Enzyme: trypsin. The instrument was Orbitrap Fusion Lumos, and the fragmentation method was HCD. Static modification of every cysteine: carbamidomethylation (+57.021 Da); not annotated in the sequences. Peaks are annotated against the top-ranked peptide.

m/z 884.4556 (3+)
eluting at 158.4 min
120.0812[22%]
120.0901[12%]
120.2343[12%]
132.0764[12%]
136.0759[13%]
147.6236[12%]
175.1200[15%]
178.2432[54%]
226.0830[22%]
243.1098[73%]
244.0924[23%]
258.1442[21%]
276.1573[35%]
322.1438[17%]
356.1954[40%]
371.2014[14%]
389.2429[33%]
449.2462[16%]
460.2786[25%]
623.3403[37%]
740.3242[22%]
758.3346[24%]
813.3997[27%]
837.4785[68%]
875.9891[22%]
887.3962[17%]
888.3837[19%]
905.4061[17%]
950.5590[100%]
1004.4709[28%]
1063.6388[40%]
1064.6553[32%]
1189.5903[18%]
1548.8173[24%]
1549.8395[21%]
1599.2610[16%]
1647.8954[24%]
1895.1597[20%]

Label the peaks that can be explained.
120.0812 Imm-F | 136.0759 Imm-Y | 226.0830 b2-17 | 243.1098 b2 | 244.0924 int. EN | 258.1442 y2-18 | 276.1573 y2 | 356.1954 b3 | 389.2429 y3 | 460.2786 y4 | 623.3403 y5 | 740.3242 b7-18 | 758.3346 b7 | 837.4785 y7 | 887.3962 b8-18 | 888.3837 b8-17 | 905.4061 b8 | 950.5590 y8 | 1004.4709 b9 | 1063.6388 y9 | 1548.8173 y14 | 1647.8954 y15

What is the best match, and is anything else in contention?
  NQLDGTEFVVGGENQLLTLYAIEK | firm

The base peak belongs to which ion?
The ion y8 gives the peak at m/z 950.5590; it corresponds to the last 8 residues (LTLYAIEK), charge 1+.

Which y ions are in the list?
y2, y3, y4, y5, y7, y8, y9, y14 and y15.

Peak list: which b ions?
b2, b3, b7, b8 and b9.